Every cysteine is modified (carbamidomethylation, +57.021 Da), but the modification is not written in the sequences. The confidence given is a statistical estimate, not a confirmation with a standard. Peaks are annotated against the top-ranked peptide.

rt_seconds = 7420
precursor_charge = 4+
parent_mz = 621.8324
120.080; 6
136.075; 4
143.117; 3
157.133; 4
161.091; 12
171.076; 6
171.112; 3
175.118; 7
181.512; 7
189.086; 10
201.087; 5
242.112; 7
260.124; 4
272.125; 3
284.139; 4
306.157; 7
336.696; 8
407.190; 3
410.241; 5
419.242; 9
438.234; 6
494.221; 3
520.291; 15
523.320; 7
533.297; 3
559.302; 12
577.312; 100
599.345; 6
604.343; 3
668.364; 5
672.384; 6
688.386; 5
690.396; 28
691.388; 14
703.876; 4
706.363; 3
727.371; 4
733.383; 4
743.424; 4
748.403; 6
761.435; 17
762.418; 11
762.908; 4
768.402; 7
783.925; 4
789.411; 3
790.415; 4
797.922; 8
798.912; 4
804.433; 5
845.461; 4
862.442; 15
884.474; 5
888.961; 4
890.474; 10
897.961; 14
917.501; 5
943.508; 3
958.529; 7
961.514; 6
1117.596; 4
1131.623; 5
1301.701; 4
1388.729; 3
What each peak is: 175.118 = y(1) | 306.157 = y(2) | 419.242 = y(3) | 520.291 = y(4) | 577.312 = y(5) | 690.396 = y(6) | 761.435 = y(7) | 890.474 = y(8) | 961.514 = y(9) | 1131.623 = y(11) | 189.086 = b(2) | 260.124 = b(3) | 407.190 = b(4) | 494.221 = b(5) | 797.922 = b(15)(2+) | 862.442 = b(16)(2+) | 897.961 = b(17)(2+) | 559.302 = y(5)-H2O | 672.384 = y(6)-H2O | 336.696 = y(6)-H2O(2+) | 743.424 = y(7)-H2O | 943.508 = y(9)-H2O | 171.076 = b(2)-H2O | 242.112 = b(3)-H2O | 789.411 = b(15)-NH3(2+) | 888.961 = b(17)-H2O(2+) | 161.091 = a(2) | 143.117 = internal-IG-CO | 171.112 = internal-IG | 201.087 = internal-AE | 272.125 = internal-AEA | 284.139 = internal-PW | 120.080 = F immonium
Leading candidate: TSAFSPHTKPWIGLAEALGTLMR - 99%
Calculated mass: 2483.2995 Da
Mass error: +0.4 ppm
Share of listed intensity explained: 69%
Bonds covered: 14 of 22
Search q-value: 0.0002
Measured neutral mass: 2483.300 Da

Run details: The material is from Homo sapiens. Enzyme: trypsin. The spectra were recorded on Orbitrap Eclipse.